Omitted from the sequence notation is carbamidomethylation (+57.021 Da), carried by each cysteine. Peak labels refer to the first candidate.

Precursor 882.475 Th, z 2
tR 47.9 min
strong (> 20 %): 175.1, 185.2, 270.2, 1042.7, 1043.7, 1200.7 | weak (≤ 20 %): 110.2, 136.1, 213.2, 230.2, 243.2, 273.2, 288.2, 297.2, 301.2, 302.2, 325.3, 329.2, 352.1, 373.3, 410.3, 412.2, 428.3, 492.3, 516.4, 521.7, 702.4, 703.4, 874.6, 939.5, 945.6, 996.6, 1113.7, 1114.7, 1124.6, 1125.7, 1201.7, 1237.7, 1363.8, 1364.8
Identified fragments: 136.1 [immonium Y] | 175.1 [y1] | 185.2 [a2] | 213.2 [b2] | 270.2 [b3] | 273.2 [y2-17] | 373.3 [a4] | 516.4 [y4] | 521.7 [y10^2+] | 874.6 [y8] | 945.6 [y9] | 1042.7 [y10] | 1043.7 [y10 isotope] | 1113.7 [y11] | 1114.7 [y11 isotope] | 1200.7 [y12] | 1201.7 [y12 isotope] | 1363.8 [y13] | 1364.8 [y13 isotope]
Ranked matches:
  IVGMYSAPAGSTILIDR (almost certain)
Molecular formula: C78H130N20O24S
Share of listed intensity explained: 66%
Bonds covered: 10 of 16
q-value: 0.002
From protein: Inducible lysine decarboxylase (cadA, P0A9H4)
Position in protein: 226-242
Species: Escherichia coli
Neutral mass: 1762.935 Da

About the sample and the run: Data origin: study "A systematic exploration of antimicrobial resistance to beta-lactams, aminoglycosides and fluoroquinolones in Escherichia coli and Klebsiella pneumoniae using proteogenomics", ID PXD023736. Taxon: Escherichia coli. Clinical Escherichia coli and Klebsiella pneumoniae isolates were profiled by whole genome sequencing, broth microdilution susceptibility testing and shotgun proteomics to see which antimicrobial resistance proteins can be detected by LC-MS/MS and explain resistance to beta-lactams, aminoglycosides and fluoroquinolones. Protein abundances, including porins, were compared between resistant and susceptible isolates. Conditions of this sample: material: cell pellet; medium: Mueller-Hinton II broth; time: overnight culture. Enzymatic digestion was performed using trypsin. The instrument in this experiment was Orbitrap Fusion Lumos; ions were fragmented by HCD. Fragment tolerance: 0.5 m/z.